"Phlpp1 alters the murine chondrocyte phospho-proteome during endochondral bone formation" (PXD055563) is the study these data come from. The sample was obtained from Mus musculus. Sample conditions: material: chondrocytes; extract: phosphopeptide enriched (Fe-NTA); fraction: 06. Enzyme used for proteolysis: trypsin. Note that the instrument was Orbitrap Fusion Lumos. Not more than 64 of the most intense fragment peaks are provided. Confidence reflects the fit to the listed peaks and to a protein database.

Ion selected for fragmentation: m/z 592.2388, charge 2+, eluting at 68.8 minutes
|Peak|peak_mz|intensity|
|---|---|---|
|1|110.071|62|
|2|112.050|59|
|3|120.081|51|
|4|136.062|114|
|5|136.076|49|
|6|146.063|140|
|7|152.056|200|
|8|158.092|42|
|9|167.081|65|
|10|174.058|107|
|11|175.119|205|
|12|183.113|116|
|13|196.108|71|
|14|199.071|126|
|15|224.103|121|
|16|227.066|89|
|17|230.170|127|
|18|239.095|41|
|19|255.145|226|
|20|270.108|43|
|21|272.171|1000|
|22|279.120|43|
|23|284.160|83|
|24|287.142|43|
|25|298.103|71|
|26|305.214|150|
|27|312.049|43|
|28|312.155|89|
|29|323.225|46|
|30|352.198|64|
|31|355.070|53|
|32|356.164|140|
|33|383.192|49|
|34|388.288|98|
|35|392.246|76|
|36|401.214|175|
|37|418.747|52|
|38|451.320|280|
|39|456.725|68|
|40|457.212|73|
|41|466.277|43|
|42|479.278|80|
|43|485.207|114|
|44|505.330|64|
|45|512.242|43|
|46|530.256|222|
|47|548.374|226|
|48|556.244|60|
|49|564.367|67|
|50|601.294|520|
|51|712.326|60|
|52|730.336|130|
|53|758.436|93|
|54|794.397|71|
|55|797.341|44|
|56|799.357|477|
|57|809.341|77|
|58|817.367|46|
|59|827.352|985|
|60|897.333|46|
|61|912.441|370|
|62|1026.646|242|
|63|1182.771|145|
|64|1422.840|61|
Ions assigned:
146.06: a1+
158.09: y1-NH3+
174.06: b1+
175.12: y1+
255.15: y2-NH3+
272.17: y2+
287.14: b2+
356.16: b3-H3PO4+
401.21: y3+
456.73: y8-H3PO4++
485.21: b4-H3PO4+
512.24: y4-H2O+
530.26: y4+
556.24: b5-H3PO4+
601.29: y5+
712.33: y6-H2O+
730.34: y6+
799.36: y7-H3PO4+
897.33: y7+
912.44: y8-H3PO4+
Candidates:
- (+42.01)-MLS(+79.97)EAEEPR (almost certain)
Mods: acetylation on the N-terminus and phosphorylation on S3
Elemental formula: C45H75N12O21PS
Calculated monoisotopic mass: 1182.4628 Da
Error: +0.2 ppm
Backbone bonds with an ion: 8 of 8
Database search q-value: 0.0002
Protein: Tumor necrosis factor alpha-induced protein 8 (Tnfaip8, Q921Z5)
Neutral mass: 1182.463 Da